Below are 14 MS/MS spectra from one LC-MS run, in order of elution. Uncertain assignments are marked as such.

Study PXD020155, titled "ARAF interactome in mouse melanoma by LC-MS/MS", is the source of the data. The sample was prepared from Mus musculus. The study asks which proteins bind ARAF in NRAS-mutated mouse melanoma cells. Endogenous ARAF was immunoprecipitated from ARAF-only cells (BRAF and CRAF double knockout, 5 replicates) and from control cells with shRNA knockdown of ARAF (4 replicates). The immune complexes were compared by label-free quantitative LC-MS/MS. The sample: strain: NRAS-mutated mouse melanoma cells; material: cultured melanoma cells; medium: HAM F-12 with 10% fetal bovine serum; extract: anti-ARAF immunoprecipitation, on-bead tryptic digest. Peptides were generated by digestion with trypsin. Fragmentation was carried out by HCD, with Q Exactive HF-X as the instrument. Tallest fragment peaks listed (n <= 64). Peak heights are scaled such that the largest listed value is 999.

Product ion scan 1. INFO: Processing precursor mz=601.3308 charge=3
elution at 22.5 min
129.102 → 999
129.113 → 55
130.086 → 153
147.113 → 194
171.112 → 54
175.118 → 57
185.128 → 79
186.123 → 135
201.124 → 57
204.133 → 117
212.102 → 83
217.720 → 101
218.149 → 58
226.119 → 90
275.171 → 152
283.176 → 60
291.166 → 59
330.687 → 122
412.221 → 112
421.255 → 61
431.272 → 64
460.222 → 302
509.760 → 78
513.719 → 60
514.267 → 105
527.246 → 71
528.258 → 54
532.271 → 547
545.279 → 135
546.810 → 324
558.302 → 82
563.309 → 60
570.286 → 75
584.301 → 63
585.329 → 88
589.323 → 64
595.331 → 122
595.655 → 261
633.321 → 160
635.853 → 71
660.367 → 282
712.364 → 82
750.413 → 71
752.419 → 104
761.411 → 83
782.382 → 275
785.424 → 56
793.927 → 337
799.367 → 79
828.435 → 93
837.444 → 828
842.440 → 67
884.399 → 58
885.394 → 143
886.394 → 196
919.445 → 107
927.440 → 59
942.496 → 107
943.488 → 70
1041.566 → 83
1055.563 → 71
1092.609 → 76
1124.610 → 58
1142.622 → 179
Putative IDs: {"KSSQVRPVSTVTPGSSGK": 0.90}
PTMs: none
Cleavages seen: 8 of 17
Identified fragments:
* 147.11 = y(1)
* 204.13 = y(2)
* 291.17 = y(3)
* 532.27 = y(6)
* 633.32 = y(7)
* 750.41 = y(15)²⁺
* 793.93 = y(16)²⁺
* 837.44 = y(17)²⁺
* 585.33 = b(11)²⁺
* 635.85 = b(12)²⁺
* 828.44 = b(17)²⁺
* 129.10 = y(1)-H2O
* 130.09 = y(1)-NH3
* 186.12 = y(2)-H2O
* 514.27 = y(6)-H2O
* 785.42 = y(16)-NH3²⁺
* 275.17 = a(3)
* 595.33 = precursor-H2O³⁺
* 595.66 = precursor-NH3³⁺
* 129.11 = R immonium

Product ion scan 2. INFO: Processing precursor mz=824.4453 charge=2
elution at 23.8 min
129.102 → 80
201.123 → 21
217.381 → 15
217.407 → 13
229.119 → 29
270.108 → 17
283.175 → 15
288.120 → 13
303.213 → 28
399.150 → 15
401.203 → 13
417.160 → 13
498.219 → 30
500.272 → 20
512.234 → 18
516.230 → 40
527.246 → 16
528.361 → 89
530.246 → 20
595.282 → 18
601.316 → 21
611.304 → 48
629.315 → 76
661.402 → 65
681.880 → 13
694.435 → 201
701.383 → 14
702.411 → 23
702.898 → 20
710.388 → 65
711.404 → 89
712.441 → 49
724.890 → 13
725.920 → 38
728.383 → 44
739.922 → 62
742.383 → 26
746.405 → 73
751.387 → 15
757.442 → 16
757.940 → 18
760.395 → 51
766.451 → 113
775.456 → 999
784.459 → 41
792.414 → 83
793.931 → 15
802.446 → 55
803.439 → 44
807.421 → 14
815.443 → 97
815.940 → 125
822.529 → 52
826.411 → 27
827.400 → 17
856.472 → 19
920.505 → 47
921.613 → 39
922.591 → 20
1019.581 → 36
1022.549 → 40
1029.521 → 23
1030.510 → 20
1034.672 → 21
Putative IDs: {"VEGTEIVKPS(+79.97)PKRK": 0.99}
PTMs: phosphorylation on S10
Cleavages seen: 9 of 13
Identified fragments:
* 303.21 = y(2)
* 528.36 = y(4)
* 792.41 = y(6)
* 920.51 = y(7)
* 1019.58 = y(8)
* 681.88 = y(11)²⁺
* 710.39 = y(12)²⁺
* 229.12 = b(2)
* 516.23 = b(5)
* 629.32 = b(6)
* 728.38 = b(7)
* 856.47 = b(8)
* 751.39 = b(13)²⁺
* 129.10 = y(1)-H2O
* 694.44 = y(6)-H3PO4
* 822.53 = y(7)-H3PO4
* 1034.67 = y(9)-H3PO4
* 661.40 = y(12)-H3PO4²⁺
* 701.38 = y(12)-H2O²⁺
* 725.92 = y(13)-H3PO4²⁺
* 498.22 = b(5)-H2O
* 611.30 = b(6)-H2O
* 1022.55 = b(10)-H3PO4
* 702.41 = b(13)-H3PO4²⁺
* 742.38 = b(13)-H2O²⁺
* 201.12 = a(2)
* 601.32 = a(6)
* 775.46 = precursor-H3PO4²⁺
* 815.44 = precursor-H2O²⁺
* 815.94 = precursor-NH3²⁺
* 270.11 = int(EGT-H2O)
* 288.12 = int(EGT)
* 401.20 = int(GTEI)
* 417.16 = int(EGTE)

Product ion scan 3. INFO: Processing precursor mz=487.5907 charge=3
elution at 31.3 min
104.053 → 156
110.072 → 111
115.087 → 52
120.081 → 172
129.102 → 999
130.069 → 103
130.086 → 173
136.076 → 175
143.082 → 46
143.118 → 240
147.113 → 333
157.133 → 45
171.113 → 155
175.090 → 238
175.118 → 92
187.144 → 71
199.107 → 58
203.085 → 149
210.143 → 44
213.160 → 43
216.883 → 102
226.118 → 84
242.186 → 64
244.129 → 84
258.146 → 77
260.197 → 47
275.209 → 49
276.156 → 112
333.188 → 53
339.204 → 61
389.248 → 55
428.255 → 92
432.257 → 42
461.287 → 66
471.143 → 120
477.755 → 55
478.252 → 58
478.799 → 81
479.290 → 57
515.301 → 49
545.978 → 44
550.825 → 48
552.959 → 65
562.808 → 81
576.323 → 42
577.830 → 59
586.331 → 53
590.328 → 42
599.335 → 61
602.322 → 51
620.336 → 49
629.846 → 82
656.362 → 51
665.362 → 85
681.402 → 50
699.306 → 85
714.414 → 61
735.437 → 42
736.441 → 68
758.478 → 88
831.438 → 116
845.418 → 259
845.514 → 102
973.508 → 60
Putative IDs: {"MAATIKPGDDWKK": 0.99}
PTMs: none
Cleavages seen: 7 of 12
Identified fragments:
* 147.11 = y(1)
* 275.21 = y(2)
* 461.29 = y(3)
* 845.42 = y(7)
* 973.51 = y(8)
* 629.85 = y(11)²⁺
* 665.36 = y(12)²⁺
* 203.09 = b(2)
* 129.10 = y(1)-H2O
* 130.09 = y(1)-NH3
* 478.25 = y(8)-H2O²⁺
* 656.36 = y(12)-H2O²⁺
* 175.09 = a(2)
* 226.12 = int(AAT-H2O)
* 244.13 = int(AAT)
* 699.31 = int(PGDDWK)
* 104.05 = M immonium

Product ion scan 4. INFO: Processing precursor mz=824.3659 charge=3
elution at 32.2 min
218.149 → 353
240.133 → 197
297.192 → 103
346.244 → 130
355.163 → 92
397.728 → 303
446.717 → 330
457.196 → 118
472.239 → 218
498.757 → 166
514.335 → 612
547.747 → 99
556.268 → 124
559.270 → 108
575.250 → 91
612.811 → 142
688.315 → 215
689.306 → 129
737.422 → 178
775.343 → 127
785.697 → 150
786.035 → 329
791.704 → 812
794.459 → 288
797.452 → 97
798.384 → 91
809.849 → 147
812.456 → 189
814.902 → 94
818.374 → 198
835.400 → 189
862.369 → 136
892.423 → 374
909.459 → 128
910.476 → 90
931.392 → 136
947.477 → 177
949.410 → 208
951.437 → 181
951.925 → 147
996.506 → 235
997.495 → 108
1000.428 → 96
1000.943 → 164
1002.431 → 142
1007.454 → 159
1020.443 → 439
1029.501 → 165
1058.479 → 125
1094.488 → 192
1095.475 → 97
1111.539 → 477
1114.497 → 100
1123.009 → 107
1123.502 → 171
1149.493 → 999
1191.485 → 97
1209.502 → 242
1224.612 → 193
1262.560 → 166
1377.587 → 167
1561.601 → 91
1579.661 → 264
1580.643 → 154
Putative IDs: {"KEDVSESSSAELDSDGPGS(+79.97)PAKAK": 0.98}
PTMs: phosphorylation on S19
Cleavages seen: 16 of 23
Identified fragments:
* 218.15 = y(2)
* 346.24 = y(3)
* 514.34 = y(5)
* 835.40 = y(8)
* 892.42 = y(9)
* 446.72 = y(9)²⁺
* 1007.45 = y(10)
* 1094.49 = y(11)
* 547.75 = y(11)²⁺
* 1209.50 = y(12)
* 1000.43 = y(20)²⁺
* 472.24 = b(4)
* 559.27 = b(5)
* 688.32 = b(6)
* 775.34 = b(7)
* 862.37 = b(8)
* 949.41 = b(9)
* 1020.44 = b(10)
* 1149.49 = b(11)
* 575.25 = b(11)²⁺
* 1262.56 = b(12)
* 1377.59 = b(13)
* 689.31 = b(13)²⁺
* 1579.66 = b(15)
* 737.42 = y(8)-H3PO4
* 794.46 = y(9)-H3PO4
* 397.73 = y(9)-H3PO4²⁺
* 996.51 = y(11)-H3PO4
* 498.76 = y(11)-H3PO4²⁺
* 1111.54 = y(12)-H3PO4
* 1191.49 = y(12)-H2O
* 556.27 = y(12)-H3PO4²⁺
* 1224.61 = y(13)-H3PO4
* 612.81 = y(13)-H3PO4²⁺
* 951.44 = y(20)-H3PO4²⁺
* 1058.48 = y(22)-H3PO4²⁺
* 1123.01 = y(23)-H3PO4²⁺
* 240.13 = b(2)-H2O
* 355.16 = b(3)-H2O
* 931.39 = b(9)-H2O
* 1002.43 = b(10)-H2O
* 809.85 = b(16)-H2O²⁺
* 791.70 = precursor-H3PO4³⁺
* 297.19 = int(PAK)
* 1123.50 = y(23)-H3PO4²⁺ M+1

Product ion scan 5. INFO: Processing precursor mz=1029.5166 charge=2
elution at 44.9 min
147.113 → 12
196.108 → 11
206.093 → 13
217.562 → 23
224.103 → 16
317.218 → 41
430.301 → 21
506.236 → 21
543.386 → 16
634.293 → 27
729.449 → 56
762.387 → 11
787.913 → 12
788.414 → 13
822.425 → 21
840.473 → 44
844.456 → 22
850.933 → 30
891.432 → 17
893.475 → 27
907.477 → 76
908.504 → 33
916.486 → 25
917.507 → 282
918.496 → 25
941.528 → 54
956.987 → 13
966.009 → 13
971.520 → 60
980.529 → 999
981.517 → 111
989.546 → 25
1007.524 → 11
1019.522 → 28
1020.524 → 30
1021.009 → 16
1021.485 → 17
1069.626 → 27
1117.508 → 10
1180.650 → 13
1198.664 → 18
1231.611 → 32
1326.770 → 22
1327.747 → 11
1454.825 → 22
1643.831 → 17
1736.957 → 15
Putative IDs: {"GS(+79.97)PGPQGAKEKPDGELLGIK": 0.95}
PTMs: phosphorylation on S2
Cleavages seen: 13 of 19
Identified fragments:
* 147.11 = y(1)
* 317.22 = y(3)
* 430.30 = y(4)
* 543.39 = y(5)
* 729.45 = y(7)
* 941.53 = y(9)
* 1069.63 = y(10)
* 1198.66 = y(11)
* 1326.77 = y(12)
* 1454.83 = y(14)
* 840.47 = y(16)²⁺
* 1736.96 = y(17)
* 917.51 = y(18)²⁺
* 1117.51 = b(11)
* 1180.65 = y(11)-H2O
* 908.50 = y(18)-H2O²⁺
* 224.10 = b(3)-H3PO4
* 506.24 = b(6)-H3PO4
* 634.29 = b(8)-H3PO4
* 762.39 = b(9)-H3PO4
* 891.43 = b(10)-H3PO4
* 1019.52 = b(11)-H3PO4
* 1231.61 = b(13)-H3PO4
* 1643.83 = b(17)-H3PO4
* 822.43 = b(17)-H3PO4²⁺
* 850.93 = b(18)-H3PO4²⁺
* 907.48 = b(19)-H3PO4²⁺
* 980.53 = precursor-H3PO4²⁺
* 1020.52 = precursor-H2O²⁺
* 1021.01 = precursor-NH3²⁺

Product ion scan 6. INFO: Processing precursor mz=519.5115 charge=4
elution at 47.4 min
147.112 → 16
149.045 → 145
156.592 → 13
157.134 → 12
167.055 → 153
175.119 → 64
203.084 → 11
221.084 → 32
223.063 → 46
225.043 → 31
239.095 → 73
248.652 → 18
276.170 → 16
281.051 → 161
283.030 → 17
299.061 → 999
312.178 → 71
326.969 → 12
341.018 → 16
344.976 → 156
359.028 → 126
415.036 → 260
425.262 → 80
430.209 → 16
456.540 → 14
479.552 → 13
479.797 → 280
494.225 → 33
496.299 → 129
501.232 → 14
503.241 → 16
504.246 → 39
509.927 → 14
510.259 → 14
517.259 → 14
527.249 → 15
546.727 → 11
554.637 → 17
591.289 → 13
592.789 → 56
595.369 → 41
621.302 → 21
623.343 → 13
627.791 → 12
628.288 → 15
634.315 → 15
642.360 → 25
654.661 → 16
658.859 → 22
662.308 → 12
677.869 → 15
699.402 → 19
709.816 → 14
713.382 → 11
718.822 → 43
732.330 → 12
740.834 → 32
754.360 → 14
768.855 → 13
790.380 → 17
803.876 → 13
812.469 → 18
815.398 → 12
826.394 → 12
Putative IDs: unknown

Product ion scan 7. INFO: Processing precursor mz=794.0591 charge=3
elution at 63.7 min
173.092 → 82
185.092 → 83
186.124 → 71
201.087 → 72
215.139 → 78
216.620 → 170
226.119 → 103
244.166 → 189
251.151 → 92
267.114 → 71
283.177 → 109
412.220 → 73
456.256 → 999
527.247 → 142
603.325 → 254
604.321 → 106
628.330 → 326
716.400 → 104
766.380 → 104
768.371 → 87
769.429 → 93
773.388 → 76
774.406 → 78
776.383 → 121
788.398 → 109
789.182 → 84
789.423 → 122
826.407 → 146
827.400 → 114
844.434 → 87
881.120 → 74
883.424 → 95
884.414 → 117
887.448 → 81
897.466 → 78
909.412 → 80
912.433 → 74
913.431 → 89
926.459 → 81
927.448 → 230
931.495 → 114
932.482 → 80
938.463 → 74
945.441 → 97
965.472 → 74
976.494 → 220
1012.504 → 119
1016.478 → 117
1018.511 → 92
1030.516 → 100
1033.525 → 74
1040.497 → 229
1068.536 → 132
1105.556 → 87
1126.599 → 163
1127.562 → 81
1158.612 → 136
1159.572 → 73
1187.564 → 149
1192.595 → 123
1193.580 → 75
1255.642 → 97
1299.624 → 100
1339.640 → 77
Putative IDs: {"YRSASSTSSLFSSSSQLFPPSR at M+1": 0.90}
PTMs: none
Cleavages seen: 8 of 21
Identified fragments:
* 456.26 = y(4)
* 603.33 = y(5)
* 716.40 = y(6)
* 931.50 = y(8)
* 1105.56 = y(10)
* 1192.60 = y(11)
* 1339.64 = y(12)
* 1030.52 = y(20)²⁺
* 1040.50 = b(10)
* 1187.56 = b(11)
* 909.41 = b(9)-H2O
* 1012.50 = a(10)
* 1159.57 = a(11)

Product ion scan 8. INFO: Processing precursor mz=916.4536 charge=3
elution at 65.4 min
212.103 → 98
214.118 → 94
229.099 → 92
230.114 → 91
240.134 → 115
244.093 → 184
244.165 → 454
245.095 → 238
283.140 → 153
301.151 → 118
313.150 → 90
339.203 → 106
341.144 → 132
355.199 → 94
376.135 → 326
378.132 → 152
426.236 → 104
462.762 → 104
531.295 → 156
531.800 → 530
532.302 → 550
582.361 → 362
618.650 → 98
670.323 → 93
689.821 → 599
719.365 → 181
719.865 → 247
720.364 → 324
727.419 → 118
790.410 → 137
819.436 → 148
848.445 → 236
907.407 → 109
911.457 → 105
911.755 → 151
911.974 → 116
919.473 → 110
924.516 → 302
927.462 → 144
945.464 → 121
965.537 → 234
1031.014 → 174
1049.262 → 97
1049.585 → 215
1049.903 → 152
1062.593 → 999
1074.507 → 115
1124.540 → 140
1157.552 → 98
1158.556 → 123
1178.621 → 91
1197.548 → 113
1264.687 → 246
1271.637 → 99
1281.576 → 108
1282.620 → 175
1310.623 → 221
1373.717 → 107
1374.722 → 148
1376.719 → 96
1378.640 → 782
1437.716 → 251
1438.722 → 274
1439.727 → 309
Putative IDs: {"AAASAQTSSAVETLPM(+15.99)MPPQSAPIQPK with a sodium ion in place of a proton (+21.982 Da); the site is not settled": 0.20, "AAASAQTSSAVETLPMM(+15.99)PPQSAPIQPK with a sodium ion in place of a proton (+21.982 Da); the site is not settled": 0.20}
Localization is not certain.
Identified fragments (first sequence):
* 244.17 = y(2)
* 582.36 = y(5)
* 965.54 = y(9)
* 1062.59 = y(10)
* 531.80 = y(10)²⁺
* 1437.72 = y(13)
* 719.37 = y(13)²⁺
* 214.12 = b(3)
* 301.15 = b(4)
* 945.46 = b(11)
* 1310.62 = b(14)
* 355.20 = y(3)-NH3
* 426.24 = y(8)-NH3²⁺
* 1373.72 = y(13)-CH4SO
* 283.14 = b(4)-H2O
* 1282.62 = a(14)
* 212.10 = int(AAS-H2O)
* 230.11 = int(AAS)
* 313.15 = int(PQS)
* 339.20 = int(PIQ)
* 376.14 = int(PM(+15.99)M)
* 532.30 = y(10)²⁺ M+1
* 719.87 = y(13)²⁺ M+1
* 720.36 = y(13)²⁺ M+2
* 1374.72 = y(13)-CH4SO M+1
* 1438.72 = y(13) M+1
* 1439.73 = y(13) M+2

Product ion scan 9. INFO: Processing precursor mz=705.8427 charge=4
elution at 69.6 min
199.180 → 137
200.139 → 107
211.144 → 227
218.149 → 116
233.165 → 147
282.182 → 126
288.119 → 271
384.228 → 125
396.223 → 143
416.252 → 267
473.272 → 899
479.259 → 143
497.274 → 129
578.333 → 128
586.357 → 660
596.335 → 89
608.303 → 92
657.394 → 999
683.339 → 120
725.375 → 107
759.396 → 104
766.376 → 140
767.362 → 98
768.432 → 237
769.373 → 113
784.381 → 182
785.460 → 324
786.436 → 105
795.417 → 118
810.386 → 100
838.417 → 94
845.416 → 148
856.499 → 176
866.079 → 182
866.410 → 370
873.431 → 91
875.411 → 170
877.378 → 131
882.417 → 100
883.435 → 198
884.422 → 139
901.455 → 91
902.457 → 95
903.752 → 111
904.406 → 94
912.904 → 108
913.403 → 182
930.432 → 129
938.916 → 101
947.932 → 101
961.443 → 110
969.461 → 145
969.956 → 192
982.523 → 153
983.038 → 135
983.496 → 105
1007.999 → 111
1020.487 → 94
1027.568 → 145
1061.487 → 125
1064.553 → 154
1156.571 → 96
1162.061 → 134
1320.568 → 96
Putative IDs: {"SAEPLANTVLASETEEEGNAQALGPTAK + a sodium ion in place of a proton (+21.982 Da) (site open)": 0.90}
Identified fragments:
* 218.15 = y(2)
* 416.25 = y(4)
* 473.27 = y(5)
* 586.36 = y(6)
* 657.39 = y(7)
* 785.46 = y(8)
* 856.50 = y(9)
* 1027.57 = y(11)
* 769.37 = y(15)²⁺
* 912.90 = y(18)²⁺
* 969.46 = y(19)²⁺
* 1162.06 = y(23)²⁺
* 288.12 = b(3)
* 683.34 = b(7)
* 784.38 = b(8)
* 883.44 = b(9)
* 200.14 = y(2)-H2O
* 768.43 = y(8)-NH3
* 384.23 = y(8)-H2O²⁺
* 904.41 = y(18)-NH3²⁺
* 766.38 = b(8)-H2O
* 767.36 = b(8)-NH3
* 866.41 = b(9)-NH3
* 211.14 = int(PL)
* 282.18 = int(PLA)
* 396.22 = int(PLAN)
* 497.27 = int(PLANT)
* 913.40 = y(18)²⁺ M+1
* 969.96 = y(19)²⁺ M+1

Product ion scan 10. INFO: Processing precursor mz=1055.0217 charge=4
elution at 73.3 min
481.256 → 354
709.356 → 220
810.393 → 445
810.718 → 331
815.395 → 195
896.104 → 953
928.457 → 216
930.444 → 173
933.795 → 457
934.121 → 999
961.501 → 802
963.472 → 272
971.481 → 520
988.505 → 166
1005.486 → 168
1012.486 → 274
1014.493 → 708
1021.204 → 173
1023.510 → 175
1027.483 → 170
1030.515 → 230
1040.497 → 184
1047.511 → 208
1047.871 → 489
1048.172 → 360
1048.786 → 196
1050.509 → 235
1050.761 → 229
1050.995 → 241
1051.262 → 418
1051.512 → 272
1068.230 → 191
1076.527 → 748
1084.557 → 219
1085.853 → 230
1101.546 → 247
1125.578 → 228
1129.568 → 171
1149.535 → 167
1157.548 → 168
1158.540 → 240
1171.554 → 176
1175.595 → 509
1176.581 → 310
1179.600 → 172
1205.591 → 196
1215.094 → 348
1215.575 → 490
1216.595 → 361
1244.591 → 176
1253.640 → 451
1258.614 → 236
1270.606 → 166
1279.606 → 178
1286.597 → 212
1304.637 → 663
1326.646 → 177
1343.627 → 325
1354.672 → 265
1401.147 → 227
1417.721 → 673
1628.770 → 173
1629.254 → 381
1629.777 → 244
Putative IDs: unassigned

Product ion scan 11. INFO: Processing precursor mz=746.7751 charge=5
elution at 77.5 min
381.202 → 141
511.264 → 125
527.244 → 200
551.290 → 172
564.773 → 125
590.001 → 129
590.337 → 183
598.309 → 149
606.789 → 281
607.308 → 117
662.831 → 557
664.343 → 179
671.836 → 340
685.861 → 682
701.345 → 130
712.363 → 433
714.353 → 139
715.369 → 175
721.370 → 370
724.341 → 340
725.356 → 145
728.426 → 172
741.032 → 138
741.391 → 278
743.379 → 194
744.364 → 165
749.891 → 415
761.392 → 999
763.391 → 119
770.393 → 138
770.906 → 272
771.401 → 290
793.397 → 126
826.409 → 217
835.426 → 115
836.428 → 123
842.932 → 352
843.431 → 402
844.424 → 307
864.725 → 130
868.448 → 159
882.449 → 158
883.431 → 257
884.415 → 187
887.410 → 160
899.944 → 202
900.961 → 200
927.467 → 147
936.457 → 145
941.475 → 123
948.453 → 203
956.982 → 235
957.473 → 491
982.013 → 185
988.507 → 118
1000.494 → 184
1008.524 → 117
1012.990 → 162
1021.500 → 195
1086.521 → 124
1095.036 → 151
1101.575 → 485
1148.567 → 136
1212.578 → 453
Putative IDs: {"GFIKDVHEDSLTVVFENNWQPERQVPFNEVR at M+1": 0.90}
PTMs: none
Cleavages seen: 13 of 30
Identified fragments:
* 664.34 = y(5)
* 761.39 = y(6)
* 381.20 = y(6)²⁺
* 988.51 = y(8)
* 685.86 = y(11)²⁺
* 749.89 = y(12)²⁺
* 842.93 = y(13)²⁺
* 899.94 = y(14)²⁺
* 956.98 = y(15)²⁺
* 1021.50 = y(16)²⁺
* 1095.04 = y(17)²⁺
* 763.39 = y(18)³⁺
* 564.77 = b(10)²⁺
* 671.84 = b(12)²⁺
* 721.37 = b(13)²⁺
* 770.91 = b(14)²⁺
* 844.42 = b(15)²⁺
* 744.36 = b(19)³⁺
* 743.38 = y(6)-H2O
* 843.43 = y(7)-NH3
* 741.39 = y(12)-NH3²⁺
* 948.45 = y(15)-NH3²⁺
* 1012.99 = y(16)-NH3²⁺
* 1086.52 = y(17)-NH3²⁺
* 662.83 = b(12)-H2O²⁺
* 712.36 = b(13)-H2O²⁺
* 835.43 = b(15)-H2O²⁺
* 957.47 = b(17)-NH3²⁺
* 511.26 = int(QPER)
* 771.40 = b(14)²⁺ M+1

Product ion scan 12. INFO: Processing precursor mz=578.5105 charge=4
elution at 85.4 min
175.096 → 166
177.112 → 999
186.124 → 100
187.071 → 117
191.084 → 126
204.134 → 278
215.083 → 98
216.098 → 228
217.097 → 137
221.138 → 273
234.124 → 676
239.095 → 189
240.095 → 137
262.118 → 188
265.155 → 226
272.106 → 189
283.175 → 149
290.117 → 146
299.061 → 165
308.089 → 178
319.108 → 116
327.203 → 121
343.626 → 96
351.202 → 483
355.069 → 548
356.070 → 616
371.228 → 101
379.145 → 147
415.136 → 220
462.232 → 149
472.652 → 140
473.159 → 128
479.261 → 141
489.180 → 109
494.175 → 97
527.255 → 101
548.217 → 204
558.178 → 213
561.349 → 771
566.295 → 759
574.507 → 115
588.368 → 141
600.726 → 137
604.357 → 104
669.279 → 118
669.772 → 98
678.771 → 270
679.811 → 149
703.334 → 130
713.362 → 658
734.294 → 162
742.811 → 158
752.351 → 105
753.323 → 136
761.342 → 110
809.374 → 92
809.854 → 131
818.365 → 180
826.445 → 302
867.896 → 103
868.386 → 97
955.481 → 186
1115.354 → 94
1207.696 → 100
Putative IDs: no peptide assigned

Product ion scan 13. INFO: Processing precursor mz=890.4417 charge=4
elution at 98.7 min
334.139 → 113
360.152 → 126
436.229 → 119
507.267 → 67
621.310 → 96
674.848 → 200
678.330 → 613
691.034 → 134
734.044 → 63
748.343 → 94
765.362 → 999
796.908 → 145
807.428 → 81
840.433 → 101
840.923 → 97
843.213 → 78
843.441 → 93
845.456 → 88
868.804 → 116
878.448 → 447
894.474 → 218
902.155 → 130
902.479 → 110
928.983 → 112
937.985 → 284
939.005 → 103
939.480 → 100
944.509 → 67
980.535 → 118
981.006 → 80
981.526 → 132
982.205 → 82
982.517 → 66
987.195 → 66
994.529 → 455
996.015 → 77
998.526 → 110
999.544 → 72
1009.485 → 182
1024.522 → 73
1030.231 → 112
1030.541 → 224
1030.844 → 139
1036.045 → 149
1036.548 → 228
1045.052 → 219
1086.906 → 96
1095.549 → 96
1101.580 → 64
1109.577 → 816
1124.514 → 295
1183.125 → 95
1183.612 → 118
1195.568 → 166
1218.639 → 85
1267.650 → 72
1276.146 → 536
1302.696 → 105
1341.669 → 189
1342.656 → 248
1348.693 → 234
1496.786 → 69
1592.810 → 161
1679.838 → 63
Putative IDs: none found

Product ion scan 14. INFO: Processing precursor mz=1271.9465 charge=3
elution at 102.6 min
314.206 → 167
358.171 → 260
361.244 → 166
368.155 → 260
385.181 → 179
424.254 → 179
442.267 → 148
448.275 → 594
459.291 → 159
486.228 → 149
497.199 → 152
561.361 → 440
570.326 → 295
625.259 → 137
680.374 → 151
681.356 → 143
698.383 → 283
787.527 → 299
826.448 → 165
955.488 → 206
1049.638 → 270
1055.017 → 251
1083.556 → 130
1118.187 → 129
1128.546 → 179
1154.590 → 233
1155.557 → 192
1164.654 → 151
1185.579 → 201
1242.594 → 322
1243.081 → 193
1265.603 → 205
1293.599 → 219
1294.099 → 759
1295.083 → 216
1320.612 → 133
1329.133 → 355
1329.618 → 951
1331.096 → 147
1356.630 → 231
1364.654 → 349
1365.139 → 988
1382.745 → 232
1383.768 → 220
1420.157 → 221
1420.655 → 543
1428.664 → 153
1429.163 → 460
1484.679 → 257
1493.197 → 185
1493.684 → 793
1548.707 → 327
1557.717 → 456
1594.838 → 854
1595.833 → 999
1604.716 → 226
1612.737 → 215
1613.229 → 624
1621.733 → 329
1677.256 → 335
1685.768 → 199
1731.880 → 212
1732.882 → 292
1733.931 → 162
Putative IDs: {"VLTQQQQEQAACNNFN(+0.98)FDHPDAFDFDLIISTLK at M+2": 0.90}
PTMs: deamidation on N16
Cleavages seen: 22 of 32
Identified fragments:
* 361.24 = y(3)
* 448.28 = y(4)
* 561.36 = y(5)
* 787.53 = y(7)
* 1049.64 = y(9)
* 1164.65 = y(10)
* 1382.75 = y(12)
* 1594.84 = y(14)
* 1731.88 = y(15)
* 1055.02 = y(18)²⁺
* 1128.55 = y(19)²⁺
* 1185.58 = y(20)²⁺
* 1242.59 = y(21)²⁺
* 1294.10 = y(22)²⁺
* 1329.62 = y(23)²⁺
* 1365.14 = y(24)²⁺
* 1429.16 = y(25)²⁺
* 1493.68 = y(26)²⁺
* 1557.72 = y(27)²⁺
* 1621.73 = y(28)²⁺
* 1685.77 = y(29)²⁺
* 314.21 = b(3)
* 442.27 = b(4)
* 570.33 = b(5)
* 698.38 = b(6)
* 826.45 = b(7)
* 955.49 = b(8)
* 1083.56 = b(9)
* 1154.59 = b(10)
* 1320.61 = y(23)-H2O²⁺
* 1356.63 = y(24)-NH3²⁺
* 1420.16 = y(25)-H2O²⁺
* 1420.66 = y(25)-NH3²⁺
* 1484.68 = y(26)-H2O²⁺
* 1548.71 = y(27)-H2O²⁺
* 1612.74 = y(28)-H2O²⁺
* 1613.23 = y(28)-NH3²⁺
* 1677.26 = y(29)-NH3²⁺
* 424.25 = b(4)-H2O
* 680.37 = b(6)-H2O
* 681.36 = b(6)-NH3
* 1265.60 = precursor-NH3³⁺
* 358.17 = int(TQQ)
* 385.18 = int(QQQ)
* 486.23 = int(TQQQ)
* 1595.83 = y(14) M+1
* 1732.88 = y(15) M+1